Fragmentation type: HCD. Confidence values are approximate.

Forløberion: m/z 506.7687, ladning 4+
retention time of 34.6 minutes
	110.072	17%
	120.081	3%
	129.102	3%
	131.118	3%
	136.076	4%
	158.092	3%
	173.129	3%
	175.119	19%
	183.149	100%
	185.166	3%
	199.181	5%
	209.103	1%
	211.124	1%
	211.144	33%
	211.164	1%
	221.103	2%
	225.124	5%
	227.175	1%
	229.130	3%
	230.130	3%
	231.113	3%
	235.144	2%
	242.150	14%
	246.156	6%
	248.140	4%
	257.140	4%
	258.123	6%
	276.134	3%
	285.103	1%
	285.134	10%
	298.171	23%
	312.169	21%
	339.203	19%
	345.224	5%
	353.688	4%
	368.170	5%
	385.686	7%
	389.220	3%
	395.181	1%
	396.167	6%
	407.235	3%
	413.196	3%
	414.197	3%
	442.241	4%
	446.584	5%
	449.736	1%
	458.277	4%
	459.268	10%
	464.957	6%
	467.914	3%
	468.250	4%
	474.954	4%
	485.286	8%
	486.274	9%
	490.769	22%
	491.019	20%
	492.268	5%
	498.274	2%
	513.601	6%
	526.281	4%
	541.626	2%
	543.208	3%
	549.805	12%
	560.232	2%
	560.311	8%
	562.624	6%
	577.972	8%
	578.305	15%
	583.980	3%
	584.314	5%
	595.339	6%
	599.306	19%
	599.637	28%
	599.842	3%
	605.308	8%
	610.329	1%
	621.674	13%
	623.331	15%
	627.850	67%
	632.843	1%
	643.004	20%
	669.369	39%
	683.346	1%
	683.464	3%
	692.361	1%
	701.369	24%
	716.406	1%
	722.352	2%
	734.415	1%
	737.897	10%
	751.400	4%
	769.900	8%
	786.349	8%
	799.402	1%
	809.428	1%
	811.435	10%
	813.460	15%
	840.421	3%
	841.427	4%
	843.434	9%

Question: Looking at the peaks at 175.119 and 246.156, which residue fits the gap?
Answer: The gap is 71.037, which matches alanine (A), residue mass 71.037.

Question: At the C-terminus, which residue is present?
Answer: The residue is arginine (R).

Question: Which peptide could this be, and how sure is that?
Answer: PLQFHM(+15.99)GVERPGVTNVAR
How sure: 0.99

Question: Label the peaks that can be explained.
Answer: 110.072 immonium H | 120.081 immonium F | 158.092 y1-NH3 | 175.119 y1 | 183.149 a2 | 211.144 b2 | 229.130 y2-NH3 | 242.150 int(LQ) | 246.156 y2 | 248.140 int(QF-CO) | 257.140 int(FH-CO) | 276.134 int(QF) | 285.103 int(HM(+15.99)) | 285.134 int(FH) | 312.169 b5^2 | 339.203 b3 | 345.224 y3 | 385.686 b6^2 | 389.220 int(LQF) | 407.235 y8^2 | 413.196 int(QFH) | 414.197 b7^2 | 442.241 y4-NH3 | 458.277 a4 | 459.268 y4 | 467.914 y13^3 | 468.250 y13^3 isotope | 485.286 y9^2 | 486.274 b4 | 490.769 precursor-CH4SO^4 | 491.019 precursor-CH4SO^4 isotope | 513.601 y14^3 | 526.281 int(LQFH) | 549.805 y10^2 | 560.232 int(QFHM(+15.99)) | 560.311 y5 | 562.624 y15^3 | 595.339 a5 | 605.308 y16^3 | 623.331 b5 | 627.850 y12^2 | 643.004 y17^3 | 669.369 y13-CH4SO^2 | 683.346 b12^2 | 692.361 y13-H2O^2 | 701.369 y13^2 | 716.406 y7 | 737.897 y14-CH4SO^2 | 769.900 y14^2 | 811.435 y15-CH4SO^2 | 813.460 y8 | 840.421 b15^2 | 843.434 y15^2